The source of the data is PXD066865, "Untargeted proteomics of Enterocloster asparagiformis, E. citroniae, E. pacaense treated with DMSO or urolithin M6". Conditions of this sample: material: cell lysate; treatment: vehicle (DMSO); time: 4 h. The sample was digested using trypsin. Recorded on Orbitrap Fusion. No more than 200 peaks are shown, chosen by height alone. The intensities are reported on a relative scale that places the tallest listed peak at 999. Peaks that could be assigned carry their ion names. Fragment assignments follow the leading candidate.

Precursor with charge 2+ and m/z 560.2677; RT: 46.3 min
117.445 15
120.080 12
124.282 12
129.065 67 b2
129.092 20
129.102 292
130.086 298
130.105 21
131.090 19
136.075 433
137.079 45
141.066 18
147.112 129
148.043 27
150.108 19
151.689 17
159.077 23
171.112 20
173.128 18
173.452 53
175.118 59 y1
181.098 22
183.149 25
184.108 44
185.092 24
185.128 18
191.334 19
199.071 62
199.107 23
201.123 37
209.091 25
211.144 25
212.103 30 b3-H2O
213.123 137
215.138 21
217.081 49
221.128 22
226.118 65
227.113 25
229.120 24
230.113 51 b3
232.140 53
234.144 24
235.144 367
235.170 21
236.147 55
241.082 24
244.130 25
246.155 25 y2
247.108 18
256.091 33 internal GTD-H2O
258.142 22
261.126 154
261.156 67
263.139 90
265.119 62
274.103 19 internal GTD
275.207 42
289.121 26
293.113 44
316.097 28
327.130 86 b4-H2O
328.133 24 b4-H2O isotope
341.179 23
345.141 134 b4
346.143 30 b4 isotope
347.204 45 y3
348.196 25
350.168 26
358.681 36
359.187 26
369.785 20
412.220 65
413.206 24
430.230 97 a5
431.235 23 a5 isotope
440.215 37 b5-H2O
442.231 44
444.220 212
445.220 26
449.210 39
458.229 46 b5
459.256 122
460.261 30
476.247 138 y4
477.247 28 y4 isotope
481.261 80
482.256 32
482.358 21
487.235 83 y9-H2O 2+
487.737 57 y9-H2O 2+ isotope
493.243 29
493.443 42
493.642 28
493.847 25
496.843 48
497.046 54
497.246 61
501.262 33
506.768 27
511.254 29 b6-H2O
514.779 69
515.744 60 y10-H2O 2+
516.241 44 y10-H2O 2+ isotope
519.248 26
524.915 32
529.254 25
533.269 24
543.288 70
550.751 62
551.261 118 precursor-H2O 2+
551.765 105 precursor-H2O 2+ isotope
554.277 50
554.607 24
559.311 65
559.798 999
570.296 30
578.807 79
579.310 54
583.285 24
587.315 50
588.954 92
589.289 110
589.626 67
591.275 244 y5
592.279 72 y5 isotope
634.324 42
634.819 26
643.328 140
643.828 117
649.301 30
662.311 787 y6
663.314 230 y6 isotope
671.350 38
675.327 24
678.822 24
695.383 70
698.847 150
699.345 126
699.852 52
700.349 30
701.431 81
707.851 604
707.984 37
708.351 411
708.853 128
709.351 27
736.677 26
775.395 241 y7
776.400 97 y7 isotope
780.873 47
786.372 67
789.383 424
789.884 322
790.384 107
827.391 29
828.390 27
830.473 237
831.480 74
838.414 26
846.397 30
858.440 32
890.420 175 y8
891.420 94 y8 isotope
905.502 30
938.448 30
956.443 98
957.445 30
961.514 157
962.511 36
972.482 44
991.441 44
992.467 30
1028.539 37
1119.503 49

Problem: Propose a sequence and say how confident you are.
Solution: AGTDIADETAR
Posterior probability: 0.99
Could also be: n/a